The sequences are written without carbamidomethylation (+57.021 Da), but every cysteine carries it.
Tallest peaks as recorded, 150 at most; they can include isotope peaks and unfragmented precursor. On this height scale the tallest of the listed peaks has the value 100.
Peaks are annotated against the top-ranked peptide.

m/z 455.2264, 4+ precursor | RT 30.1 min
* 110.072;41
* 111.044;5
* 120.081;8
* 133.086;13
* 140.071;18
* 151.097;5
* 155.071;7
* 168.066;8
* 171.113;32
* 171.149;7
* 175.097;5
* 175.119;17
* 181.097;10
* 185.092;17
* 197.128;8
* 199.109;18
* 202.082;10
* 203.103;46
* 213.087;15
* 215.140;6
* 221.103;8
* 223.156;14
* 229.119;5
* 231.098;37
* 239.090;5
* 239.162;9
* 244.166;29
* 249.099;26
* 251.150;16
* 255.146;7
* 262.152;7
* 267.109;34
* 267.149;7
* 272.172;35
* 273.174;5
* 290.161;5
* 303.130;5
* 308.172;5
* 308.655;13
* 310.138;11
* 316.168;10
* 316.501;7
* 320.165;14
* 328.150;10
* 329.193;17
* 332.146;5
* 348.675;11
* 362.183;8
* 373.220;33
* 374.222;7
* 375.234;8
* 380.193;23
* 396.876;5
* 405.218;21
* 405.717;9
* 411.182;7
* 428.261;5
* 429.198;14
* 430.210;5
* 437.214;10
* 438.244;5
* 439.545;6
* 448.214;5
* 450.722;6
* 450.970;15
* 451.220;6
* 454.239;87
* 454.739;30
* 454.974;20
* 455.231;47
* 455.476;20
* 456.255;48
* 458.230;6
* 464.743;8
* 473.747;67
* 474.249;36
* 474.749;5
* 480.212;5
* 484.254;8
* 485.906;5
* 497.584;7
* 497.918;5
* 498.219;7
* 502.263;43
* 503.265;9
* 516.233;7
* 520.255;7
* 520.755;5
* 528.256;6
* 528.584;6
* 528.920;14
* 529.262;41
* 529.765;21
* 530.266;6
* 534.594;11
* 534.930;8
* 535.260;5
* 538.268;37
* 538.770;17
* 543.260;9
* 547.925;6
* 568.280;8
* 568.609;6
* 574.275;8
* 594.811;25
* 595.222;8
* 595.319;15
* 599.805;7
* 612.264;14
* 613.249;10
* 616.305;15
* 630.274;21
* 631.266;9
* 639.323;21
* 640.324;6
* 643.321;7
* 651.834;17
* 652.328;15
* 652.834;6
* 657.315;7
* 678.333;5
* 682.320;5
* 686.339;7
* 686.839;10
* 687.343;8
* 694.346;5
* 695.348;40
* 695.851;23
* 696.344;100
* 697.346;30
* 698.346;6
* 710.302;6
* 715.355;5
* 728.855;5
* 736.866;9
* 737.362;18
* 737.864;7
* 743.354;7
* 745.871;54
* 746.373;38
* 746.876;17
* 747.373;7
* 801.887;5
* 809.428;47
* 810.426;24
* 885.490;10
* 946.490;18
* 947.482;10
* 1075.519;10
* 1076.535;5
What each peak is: [(175.119, "y1"), (272.172, "y2"), (373.220, "y3"), (502.263, "y4"), (639.323, "y5"), (320.165, "y5 2+"), (696.344, "y6"), (348.675, "y6 2+"), (809.428, "y7"), (405.218, "y7 2+"), (946.490, "y8"), (473.747, "y8 2+"), (316.168, "y8 3+"), (538.268, "y9 2+"), (594.811, "y10 2+"), (396.876, "y10 3+"), (651.834, "y11 2+"), (695.348, "y12 2+"), (745.871, "y13 2+"), (497.584, "y13 3+"), (574.275, "y15 3+"), (199.109, "b2"), (328.150, "b3"), (429.198, "b4"), (516.233, "b5"), (630.274, "b6"), (743.354, "b7"), (439.545, "b12 3+"), (255.146, "y2-NH3"), (484.254, "y4-H2O"), (678.333, "y6-H2O"), (464.743, "y8-H2O 2+"), (529.262, "y9-H2O 2+"), (643.321, "y11-NH3 2+"), (686.339, "y12-H2O 2+"), (686.839, "y12-NH3 2+"), (736.866, "y13-H2O 2+"), (737.362, "y13-NH3 2+"), (801.887, "y14-NH3 2+"), (181.097, "b2-H2O"), (310.138, "b3-H2O"), (498.219, "b5-H2O"), (612.264, "b6-H2O"), (613.249, "b6-NH3"), (171.113, "a2"), (450.722, "p-H2O 4+"), (450.970, "p-NH3 4+"), (202.082, "internal-SN"), (203.103, "internal-TE-CO"), (213.087, "internal-TE-H2O"), (223.156, "internal-HL-CO"), (231.098, "internal-TE"), (249.099, "internal-EH-H2O"), (251.150, "internal-HL"), (267.109, "internal-EH"), (303.130, "internal-TSN"), (308.172, "internal-HLG"), (332.146, "internal-TET"), (362.183, "internal-LEH-H2O"), (380.193, "internal-LEH"), (437.214, "internal-EHLG"), (110.072, "immonium H"), (273.174, "y2 isotope"), (316.501, "y8 3+ isotope"), (374.222, "y3 isotope"), (405.717, "y7 2+ isotope"), (451.220, "p-NH3 4+ isotope"), (474.249, "y8 2+ isotope"), (474.749, "y8 2+ 2nd isotope"), (497.918, "y13 3+ isotope"), (503.265, "y4 isotope"), (529.765, "y9-H2O 2+ isotope"), (530.266, "y9-H2O 2+ 2nd isotope"), (538.770, "y9 2+ isotope"), (640.324, "y5 isotope"), (687.343, "y12-NH3 2+ isotope"), (695.851, "y12 2+ isotope"), (697.346, "y6 isotope"), (698.346, "y6 2nd isotope"), (737.864, "y13-NH3 2+ isotope"), (746.373, "y13 2+ isotope"), (746.876, "y13 2+ 2nd isotope"), (747.373, "y13 2+ 3rd isotope"), (810.426, "y7 isotope")]
Best hit: PTETSNLEHLGHETPR
Reliability: near certain, 99%
Calculated monoisotopic mass: 1816.8704 Da
Error: +3.4 ppm
Precursor neutral mass: 1816.876 Da
Order not shown by the fragments: none

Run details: The sample analysed here came from Homo sapiens. The proteins underwent trypsin digestion. Precursor fragmentation: HCD.